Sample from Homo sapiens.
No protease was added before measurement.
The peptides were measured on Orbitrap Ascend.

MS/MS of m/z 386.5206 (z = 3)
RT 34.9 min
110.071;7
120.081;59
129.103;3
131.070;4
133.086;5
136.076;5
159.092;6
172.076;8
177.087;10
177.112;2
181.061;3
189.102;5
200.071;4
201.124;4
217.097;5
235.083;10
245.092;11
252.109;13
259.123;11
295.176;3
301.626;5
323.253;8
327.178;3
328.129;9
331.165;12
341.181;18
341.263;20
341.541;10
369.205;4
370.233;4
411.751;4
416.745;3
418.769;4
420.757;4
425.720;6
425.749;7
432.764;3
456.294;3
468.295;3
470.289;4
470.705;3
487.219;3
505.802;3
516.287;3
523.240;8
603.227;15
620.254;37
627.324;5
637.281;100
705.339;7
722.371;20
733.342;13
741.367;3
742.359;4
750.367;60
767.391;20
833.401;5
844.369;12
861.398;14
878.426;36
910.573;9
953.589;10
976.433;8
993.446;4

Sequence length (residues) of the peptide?
Residues: 9.

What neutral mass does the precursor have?
Taking the proton mass 1.00728 off the m/z and then multiplying by 3 gives 1156.540 Da.

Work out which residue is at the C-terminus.
It is phenylalanine (F).

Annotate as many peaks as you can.
110.071 imm(H), 120.081 imm(F), 235.083 b2-NH3+, 252.109 b2+, 523.240 internal HNRD, 620.254 b5-NH3+, 637.281 b5+, 722.371 a6+, 733.342 b6-NH3+, 750.367 b6+, 861.398 b7-NH3+, 878.426 b7+

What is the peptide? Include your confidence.
NHNRDLQNF
Confidence in the match: 95%
Alternatives: none close

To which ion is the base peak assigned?
Assignment for m/z 637.281: b5+, i.e. the first 5 residues (NHNRD), charge 1+.

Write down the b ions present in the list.
b2, b5, b6 and b7.